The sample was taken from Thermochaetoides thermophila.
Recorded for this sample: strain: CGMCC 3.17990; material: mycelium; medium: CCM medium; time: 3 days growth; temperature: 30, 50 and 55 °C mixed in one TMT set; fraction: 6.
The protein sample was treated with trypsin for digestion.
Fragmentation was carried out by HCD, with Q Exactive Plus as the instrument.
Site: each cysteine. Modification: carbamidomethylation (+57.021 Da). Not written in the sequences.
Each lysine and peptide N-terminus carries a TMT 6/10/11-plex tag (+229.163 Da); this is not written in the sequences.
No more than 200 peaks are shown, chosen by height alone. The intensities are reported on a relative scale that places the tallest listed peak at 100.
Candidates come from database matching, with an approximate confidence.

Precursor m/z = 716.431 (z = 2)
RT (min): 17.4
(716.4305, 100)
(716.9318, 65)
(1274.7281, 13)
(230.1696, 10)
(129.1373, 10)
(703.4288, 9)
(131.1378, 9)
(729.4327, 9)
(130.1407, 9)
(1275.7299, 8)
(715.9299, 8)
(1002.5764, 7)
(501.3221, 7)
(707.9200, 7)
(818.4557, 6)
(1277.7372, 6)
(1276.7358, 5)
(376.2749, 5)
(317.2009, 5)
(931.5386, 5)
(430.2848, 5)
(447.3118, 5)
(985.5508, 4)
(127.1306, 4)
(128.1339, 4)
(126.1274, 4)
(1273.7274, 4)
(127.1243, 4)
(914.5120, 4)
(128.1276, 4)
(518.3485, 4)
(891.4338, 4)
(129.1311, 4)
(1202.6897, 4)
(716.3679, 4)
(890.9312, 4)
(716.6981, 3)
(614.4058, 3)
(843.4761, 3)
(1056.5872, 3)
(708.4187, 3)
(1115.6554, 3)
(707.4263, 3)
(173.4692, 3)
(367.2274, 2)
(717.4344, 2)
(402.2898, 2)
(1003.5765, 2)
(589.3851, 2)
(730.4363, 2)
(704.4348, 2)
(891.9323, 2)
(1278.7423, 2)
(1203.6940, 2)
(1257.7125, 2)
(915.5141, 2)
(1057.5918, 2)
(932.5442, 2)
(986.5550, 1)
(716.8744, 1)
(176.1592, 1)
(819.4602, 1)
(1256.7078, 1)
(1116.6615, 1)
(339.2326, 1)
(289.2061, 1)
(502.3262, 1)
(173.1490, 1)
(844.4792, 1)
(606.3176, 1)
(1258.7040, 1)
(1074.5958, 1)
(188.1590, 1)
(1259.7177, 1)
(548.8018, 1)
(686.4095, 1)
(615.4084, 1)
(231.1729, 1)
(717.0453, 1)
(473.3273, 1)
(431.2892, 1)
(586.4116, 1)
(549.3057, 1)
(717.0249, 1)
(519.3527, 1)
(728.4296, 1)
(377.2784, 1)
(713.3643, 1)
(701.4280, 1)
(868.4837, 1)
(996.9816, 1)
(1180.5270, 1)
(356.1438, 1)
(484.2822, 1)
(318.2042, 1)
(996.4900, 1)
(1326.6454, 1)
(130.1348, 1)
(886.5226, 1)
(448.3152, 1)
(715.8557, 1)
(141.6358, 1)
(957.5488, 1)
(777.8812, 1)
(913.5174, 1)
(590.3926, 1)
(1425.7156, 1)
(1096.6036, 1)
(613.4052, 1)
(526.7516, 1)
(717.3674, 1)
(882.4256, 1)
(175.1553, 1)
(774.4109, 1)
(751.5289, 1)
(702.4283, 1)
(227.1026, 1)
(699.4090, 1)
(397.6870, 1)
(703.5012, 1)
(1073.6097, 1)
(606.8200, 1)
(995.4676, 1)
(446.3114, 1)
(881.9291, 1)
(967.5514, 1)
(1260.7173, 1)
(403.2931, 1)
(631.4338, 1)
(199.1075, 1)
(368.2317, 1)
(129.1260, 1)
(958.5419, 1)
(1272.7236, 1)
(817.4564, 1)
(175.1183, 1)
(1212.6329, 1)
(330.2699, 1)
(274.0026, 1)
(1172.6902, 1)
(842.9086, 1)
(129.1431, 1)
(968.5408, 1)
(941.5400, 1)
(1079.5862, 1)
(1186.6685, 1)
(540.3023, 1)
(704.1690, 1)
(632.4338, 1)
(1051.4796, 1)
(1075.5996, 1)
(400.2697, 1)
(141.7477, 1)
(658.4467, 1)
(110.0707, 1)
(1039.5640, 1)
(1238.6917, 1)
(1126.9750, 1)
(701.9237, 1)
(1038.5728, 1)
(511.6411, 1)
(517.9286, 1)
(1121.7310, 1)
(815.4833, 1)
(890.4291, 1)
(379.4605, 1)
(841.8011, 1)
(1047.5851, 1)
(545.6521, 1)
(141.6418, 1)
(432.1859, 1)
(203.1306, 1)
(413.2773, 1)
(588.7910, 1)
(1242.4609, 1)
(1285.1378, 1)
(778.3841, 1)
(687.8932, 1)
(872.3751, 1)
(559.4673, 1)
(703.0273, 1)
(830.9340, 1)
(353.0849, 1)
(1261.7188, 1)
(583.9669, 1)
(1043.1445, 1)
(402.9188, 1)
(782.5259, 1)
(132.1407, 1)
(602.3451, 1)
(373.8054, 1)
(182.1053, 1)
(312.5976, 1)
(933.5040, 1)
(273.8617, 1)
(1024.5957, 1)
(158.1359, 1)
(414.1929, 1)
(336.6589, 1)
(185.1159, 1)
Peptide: SIALDNAAAK (firm)
Molecular formula: C57[13C]8H112N14[15N]2O19; Monoisotopic mass: 1430.8499 Da; Cleavages seen: 9 of 9; Protein match: T-complex protein 1 subunit beta (CTHT_0000220, G0RXS5); Residues: 70-79; Order not shown by the fragments: none
Interpreted peaks: precursor^2+ = 716.43, precursor^2+ isotope = 716.93, whole tag = 230.17, tag reporter = 129.14, y(5) = 703.43, tag reporter = 131.14, b(5) = 729.43, tag reporter = 130.14, y(8) = 1002.58, b(3) = 501.32, precursor-17^2+ = 707.92, y(6) = 818.46, y(1) = 376.27, b(1) = 317.20, y(7) = 931.54, b(2) = 430.28, y(2) = 447.31, b(8) = 985.55, tag reporter = 127.13, tag reporter = 128.13, tag reporter = 126.13, tag reporter = 127.12, b(7) = 914.51, tag reporter = 128.13, y(3) = 518.35, tag reporter = 129.13, b(4) = 614.41, b(6) = 843.48, b(9) = 1056.59, precursor-17^2+ isotope = 708.42, y(9) = 1115.66, precursor-18^2+ = 707.43, a(2) = 402.29, y(8) isotope = 1003.58, y(4) = 589.39, b(5) isotope = 730.44, y(5) isotope = 704.43, b(7) isotope = 915.51, b(9) isotope = 1057.59, y(7) isotope = 932.54, b(8) isotope = 986.56, y(6) isotope = 819.46, y(9) isotope = 1116.66, a(1) = 289.21, b(3) isotope = 502.33, b(6) isotope = 844.48, b(4) isotope = 615.41, whole tag isotope = 231.17, a(3) = 473.33, b(2) isotope = 431.29, a(4) = 586.41, y(3) isotope = 519.35, y(1) isotope = 377.28, b(1) isotope = 318.20, tag reporter = 130.13, a(7) = 886.52, y(2) isotope = 448.32, a(8) = 957.55, y(4) isotope = 590.39, a(2) isotope = 403.29, tag reporter = 129.13, tag reporter = 129.14, b(9)-17 = 1039.56, b(9)-18 = 1038.57, a(6) = 815.48, tag reporter isotope = 132.14